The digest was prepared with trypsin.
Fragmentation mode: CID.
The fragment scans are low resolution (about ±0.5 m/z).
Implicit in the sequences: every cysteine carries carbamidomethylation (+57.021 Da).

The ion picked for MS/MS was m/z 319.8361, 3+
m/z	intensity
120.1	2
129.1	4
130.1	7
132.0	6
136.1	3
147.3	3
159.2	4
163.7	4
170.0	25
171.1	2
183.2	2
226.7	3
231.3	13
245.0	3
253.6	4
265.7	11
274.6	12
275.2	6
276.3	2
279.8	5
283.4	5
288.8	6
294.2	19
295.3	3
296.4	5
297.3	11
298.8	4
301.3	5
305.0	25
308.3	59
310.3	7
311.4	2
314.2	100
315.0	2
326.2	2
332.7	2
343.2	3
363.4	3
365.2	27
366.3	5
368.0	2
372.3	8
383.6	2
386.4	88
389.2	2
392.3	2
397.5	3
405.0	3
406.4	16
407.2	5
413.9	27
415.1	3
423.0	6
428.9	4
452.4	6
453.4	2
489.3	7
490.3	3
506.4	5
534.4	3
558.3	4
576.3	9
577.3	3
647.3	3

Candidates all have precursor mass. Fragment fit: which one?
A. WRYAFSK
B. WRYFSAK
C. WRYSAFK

Candidate C. Match counts for b and y ions: 11 for A, 10 for B and 14 for C.

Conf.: 99%
Assigned peaks: [(147.3, "y1+"), (294.2, "y2+"), (365.2, "y3+"), (452.4, "y4+"), (308.3, "y5++"), (386.4, "y6++"), (343.2, "b2+"), (297.3, "b4++"), (406.4, "b6++"), (314.2, "p-H2O+++"), (120.1, "imm. F"), (136.1, "imm. Y"), (366.3, "y3+ 13C"), (453.4, "y4+ 13C")]